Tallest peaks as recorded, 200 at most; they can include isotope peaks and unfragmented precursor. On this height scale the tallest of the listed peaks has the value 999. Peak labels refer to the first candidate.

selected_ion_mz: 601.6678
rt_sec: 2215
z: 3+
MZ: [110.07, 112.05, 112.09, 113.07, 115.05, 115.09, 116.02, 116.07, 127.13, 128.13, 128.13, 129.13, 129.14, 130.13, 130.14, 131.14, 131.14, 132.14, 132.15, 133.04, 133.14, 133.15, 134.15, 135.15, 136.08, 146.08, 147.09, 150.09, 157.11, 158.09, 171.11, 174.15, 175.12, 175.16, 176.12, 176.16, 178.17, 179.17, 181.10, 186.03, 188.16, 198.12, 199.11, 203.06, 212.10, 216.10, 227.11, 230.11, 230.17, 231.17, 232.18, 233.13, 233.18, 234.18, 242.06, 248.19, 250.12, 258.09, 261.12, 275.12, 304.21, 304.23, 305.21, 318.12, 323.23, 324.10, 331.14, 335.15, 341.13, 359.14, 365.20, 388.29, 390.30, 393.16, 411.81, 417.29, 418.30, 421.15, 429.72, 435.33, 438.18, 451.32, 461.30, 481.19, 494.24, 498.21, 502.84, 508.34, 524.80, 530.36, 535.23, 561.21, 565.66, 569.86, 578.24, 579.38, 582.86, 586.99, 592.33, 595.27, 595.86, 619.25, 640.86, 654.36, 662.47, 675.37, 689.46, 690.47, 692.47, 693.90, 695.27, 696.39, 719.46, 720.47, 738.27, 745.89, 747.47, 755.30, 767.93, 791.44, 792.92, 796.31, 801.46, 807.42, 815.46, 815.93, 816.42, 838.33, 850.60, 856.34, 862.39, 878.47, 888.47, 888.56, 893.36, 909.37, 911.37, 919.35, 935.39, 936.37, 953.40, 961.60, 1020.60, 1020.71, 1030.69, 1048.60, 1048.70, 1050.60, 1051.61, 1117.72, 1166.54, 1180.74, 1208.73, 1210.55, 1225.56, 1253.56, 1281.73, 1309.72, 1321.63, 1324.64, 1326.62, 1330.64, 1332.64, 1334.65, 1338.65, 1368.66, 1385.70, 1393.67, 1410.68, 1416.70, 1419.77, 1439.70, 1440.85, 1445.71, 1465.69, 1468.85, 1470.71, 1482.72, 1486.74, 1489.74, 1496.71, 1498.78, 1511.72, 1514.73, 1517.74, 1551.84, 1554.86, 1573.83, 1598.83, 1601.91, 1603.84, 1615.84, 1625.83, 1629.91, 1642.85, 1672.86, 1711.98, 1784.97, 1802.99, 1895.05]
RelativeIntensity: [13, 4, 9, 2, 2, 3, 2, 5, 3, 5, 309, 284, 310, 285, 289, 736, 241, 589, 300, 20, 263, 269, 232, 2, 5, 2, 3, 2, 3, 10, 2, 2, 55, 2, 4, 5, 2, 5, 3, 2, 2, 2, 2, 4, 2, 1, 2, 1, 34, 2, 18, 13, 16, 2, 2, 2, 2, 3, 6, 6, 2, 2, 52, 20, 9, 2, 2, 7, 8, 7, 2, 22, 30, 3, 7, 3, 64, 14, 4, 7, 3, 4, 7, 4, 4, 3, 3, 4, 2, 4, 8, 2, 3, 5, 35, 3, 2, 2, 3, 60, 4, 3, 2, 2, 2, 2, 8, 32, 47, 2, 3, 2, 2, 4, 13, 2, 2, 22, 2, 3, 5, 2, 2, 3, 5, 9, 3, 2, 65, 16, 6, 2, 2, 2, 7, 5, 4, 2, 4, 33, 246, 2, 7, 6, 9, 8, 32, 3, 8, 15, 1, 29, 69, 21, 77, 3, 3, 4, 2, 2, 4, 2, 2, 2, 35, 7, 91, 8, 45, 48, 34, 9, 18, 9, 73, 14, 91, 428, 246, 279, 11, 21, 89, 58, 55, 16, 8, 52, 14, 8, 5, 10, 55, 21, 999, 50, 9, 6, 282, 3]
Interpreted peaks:
y(1): 175.12
y(2): 335.15
y(3): 498.21
y(4): 595.27
y(5): 755.30
y(6): 856.34
y(7): 953.40
y(8): 1385.70
b(1): 418.30
b(2): 850.60
b(4): 1048.70
b(5): 1208.73
b(7): 1468.85
y(1)-H2O: 157.11
y(1)-NH3: 158.09
y(2)-NH3: 318.12
y(3)-NH3: 481.19
y(4)-NH3: 578.24
y(5)-NH3: 738.27
y(6)-H2O: 838.33
y(7)-H2O: 935.39
y(7)-NH3: 936.37
y(8)-NH3: 1368.66
b(2)-NH3^2+: 417.29
b(4)-H2O: 1030.69
b(5)-H2O^2+: 595.86
a(1): 390.30
a(4): 1020.71
a(5): 1180.74
a(7): 1440.85
p: 1802.99
int(PTC(cam)-H2O): 341.13
int(PTC(cam)): 359.14
int(C(cam)PY): 421.15
int(PTC(cam)PY): 619.25
int(K(tmtpro)PTC(cam)): 791.44
imm(R-NH3): 112.09
imm(C(cam)): 133.04
imm(Y): 136.08
whole tag: 305.21
tag reporter: 127.13
tag reporter: 128.13
tag reporter: 128.13
tag reporter: 129.13
tag reporter: 129.14
tag reporter: 130.13
tag reporter: 130.14
tag reporter: 131.14
tag reporter: 131.14
tag reporter: 132.14
tag reporter: 132.15
tag reporter: 133.14
tag reporter: 133.15
tag reporter: 134.15
tag reporter: 135.15
y(1) 13C: 176.12
First choice: (tmtpro)-IK(tmtpro)PTC(cam)PYC(cam)R
Confidence: almost certain, 99%
Other candidates: none in contention
PTMs: a TMTpro tag on the N-terminus, a TMTpro tag on K2, carbamidomethylation on C5 and carbamidomethylation on C8 | Elemental formula: C67[13C]14H133N17[15N]4O20S2 | Theoretical neutral mass: 1801.9828 Da | Precursor mass error: -0.7 ppm | Bond coverage: 8 of 8 | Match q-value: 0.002 | Observed mass: 1801.982 Da | Cleavage: one end was not made by the enzyme | Order not shown by the fragments: none

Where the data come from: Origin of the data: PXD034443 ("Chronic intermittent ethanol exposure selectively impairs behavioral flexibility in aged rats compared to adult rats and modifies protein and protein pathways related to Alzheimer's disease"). This one is from Rattus norvegicus. Enzymatic digestion was performed using trypsin. Mass spectrometer used: Q Exactive HF.